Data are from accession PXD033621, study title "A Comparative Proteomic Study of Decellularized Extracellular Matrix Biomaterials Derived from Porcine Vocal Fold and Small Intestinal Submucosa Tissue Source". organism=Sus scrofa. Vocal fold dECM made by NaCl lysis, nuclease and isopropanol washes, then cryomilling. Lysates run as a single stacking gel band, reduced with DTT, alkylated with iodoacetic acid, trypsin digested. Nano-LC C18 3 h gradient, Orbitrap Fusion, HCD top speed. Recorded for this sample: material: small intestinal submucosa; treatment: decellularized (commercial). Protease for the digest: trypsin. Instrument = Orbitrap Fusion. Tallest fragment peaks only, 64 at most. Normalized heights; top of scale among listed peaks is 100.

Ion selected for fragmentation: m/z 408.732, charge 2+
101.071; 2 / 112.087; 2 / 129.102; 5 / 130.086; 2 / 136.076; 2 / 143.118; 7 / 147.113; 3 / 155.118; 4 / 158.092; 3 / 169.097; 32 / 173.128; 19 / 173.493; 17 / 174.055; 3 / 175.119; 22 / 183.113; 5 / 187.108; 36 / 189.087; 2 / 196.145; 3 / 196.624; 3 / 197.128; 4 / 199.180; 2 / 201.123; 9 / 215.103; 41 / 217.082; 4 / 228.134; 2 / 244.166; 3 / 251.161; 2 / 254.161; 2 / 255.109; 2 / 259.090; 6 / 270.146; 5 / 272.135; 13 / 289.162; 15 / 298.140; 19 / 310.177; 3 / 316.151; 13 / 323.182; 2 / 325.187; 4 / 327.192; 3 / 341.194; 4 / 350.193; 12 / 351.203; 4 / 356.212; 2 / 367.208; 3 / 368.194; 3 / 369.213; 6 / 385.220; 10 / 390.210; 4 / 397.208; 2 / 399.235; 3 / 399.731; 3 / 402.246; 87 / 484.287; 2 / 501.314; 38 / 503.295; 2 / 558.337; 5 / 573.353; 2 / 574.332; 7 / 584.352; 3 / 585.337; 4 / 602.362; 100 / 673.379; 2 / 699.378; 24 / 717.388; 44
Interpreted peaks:
112.087,imm R-NH3
158.092,y1-NH3
173.128,TV-CO internal
175.119,y1
183.113,TV-H2O internal
187.108,a2
189.087,DT-CO internal
201.123,TV internal
215.103,b2
217.082,DT internal
228.134,LN internal
251.161,y4 2+
272.135,y2-NH3
289.162,y2
298.140,b3-H2O
316.151,b3
350.193,y6-H2O 2+
385.220,y3-NH3
397.208,b4-H2O
399.731,precursor-H2O 2+
402.246,y3
484.287,y4-NH3
501.314,y4
584.352,y5-H2O
585.337,y5-NH3
602.362,y5
699.378,y6-H2O
717.388,y6
Candidate sequences:
  VDTVLNR, high
Calculated mass: 815.4501 Da
Backbone bonds with an ion: 6 of 6
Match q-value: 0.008